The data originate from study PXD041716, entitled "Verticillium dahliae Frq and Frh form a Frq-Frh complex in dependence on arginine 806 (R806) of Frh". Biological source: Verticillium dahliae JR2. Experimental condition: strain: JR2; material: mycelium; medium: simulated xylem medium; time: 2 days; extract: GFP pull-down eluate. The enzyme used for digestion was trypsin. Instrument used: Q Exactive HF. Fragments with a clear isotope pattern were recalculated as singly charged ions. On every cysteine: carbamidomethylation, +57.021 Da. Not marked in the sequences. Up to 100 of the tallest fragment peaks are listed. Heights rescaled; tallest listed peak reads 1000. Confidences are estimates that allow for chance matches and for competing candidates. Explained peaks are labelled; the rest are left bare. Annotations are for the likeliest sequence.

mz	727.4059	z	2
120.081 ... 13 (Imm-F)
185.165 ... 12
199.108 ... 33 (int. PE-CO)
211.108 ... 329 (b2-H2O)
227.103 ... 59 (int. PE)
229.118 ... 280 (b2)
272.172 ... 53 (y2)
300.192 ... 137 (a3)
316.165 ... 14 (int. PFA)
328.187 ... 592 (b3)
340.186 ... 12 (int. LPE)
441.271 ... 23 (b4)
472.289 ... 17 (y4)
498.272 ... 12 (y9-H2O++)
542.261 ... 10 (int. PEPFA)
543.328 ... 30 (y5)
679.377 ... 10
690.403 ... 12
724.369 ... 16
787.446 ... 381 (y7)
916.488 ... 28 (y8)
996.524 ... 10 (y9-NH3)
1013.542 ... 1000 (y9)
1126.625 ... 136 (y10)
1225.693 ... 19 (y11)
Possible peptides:
* [+42.0106]-SVVLPEPFASIPR: very high, 99%
PTMs: acetylation on the N-terminus
Calculated mass: 1452.7977 Da
Precursor mass error: -0.3 ppm
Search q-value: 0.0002
Precursor neutral mass: 1452.797 Da
Order not fixed by the main ion series: S1-V2, P7-F8, S10-I11, P12-R13